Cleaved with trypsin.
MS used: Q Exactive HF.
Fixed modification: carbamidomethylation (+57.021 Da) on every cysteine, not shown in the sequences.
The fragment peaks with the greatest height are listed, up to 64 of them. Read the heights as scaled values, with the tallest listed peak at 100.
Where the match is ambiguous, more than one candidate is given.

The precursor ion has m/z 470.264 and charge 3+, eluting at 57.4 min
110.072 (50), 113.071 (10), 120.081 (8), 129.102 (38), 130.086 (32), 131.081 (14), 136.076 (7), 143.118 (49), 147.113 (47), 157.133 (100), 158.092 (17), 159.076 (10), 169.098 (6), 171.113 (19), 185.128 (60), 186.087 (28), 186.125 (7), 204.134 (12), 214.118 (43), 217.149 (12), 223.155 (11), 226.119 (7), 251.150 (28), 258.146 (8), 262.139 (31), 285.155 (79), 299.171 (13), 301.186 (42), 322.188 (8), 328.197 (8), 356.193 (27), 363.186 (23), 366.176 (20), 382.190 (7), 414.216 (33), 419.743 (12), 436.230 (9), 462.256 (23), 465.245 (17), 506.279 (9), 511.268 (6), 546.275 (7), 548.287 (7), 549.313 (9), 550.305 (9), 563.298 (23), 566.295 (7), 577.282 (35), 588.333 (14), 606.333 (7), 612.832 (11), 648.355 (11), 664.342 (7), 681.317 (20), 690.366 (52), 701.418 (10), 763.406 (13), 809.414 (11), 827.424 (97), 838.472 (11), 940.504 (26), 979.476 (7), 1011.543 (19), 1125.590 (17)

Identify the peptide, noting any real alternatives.
LAVNAIHLDVTDK, firm, 99%

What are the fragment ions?
157.133 → a2
827.424 → y7
285.155 → internal-AVN
185.128 → b2
690.366 → y6
110.072 → imm. H
143.118 → internal-AV-CO
147.113 → y1
214.118 → internal-VN
129.102 → y1-H2O
577.282 → y5
414.216 → y7²⁺
130.086 → y1-NH3
262.139 → y2
251.150 → internal-IH
186.087 → internal-NA
356.193 → internal-AVNA
940.504 → y8
563.298 → y10²⁺
462.256 → y4
363.186 → y3
366.176 → internal-HLD
1011.543 → y9
171.113 → internal-AV
158.092 → internal-NA-CO
1125.590 → y10
465.245 → internal-HLDV
299.171 → internal-NAI
648.355 → y12²⁺
223.155 → internal-IH-CO
612.832 → y11²⁺
809.414 → y7-H2O
506.279 → y9²⁺
436.230 → internal-NAIH
322.188 → internal-AIH
186.125 → internal-VN-CO

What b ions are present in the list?
b2.